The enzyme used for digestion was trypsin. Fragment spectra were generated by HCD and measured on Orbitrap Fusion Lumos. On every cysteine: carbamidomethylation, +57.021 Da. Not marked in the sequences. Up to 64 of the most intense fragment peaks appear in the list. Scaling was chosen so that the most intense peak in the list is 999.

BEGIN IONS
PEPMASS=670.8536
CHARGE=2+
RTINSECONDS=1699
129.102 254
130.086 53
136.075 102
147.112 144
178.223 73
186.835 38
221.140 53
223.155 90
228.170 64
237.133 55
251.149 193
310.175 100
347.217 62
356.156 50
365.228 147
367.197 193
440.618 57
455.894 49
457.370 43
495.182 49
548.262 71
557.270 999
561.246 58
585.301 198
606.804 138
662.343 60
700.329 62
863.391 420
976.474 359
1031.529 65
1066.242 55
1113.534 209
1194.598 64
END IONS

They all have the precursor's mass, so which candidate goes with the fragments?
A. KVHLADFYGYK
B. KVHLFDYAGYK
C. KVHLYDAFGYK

C

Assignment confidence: 99%
Peak labels:
147.11,y1
310.18,y2
367.20,y3
585.30,y5
700.33,y6
863.39,y7
976.47,y8
1113.53,y9
557.27,y9^2+
606.80,y10^2+
228.17,b2
365.23,b3
1031.53,b9
1194.60,b10
129.10,y1-H2O
130.09,y1-NH3
548.26,y9-H2O^2+
347.22,b3-H2O
662.34,parent-NH3^2+
223.16,int HL-CO
237.13,int VH
251.15,int HL
136.08,imm(Y)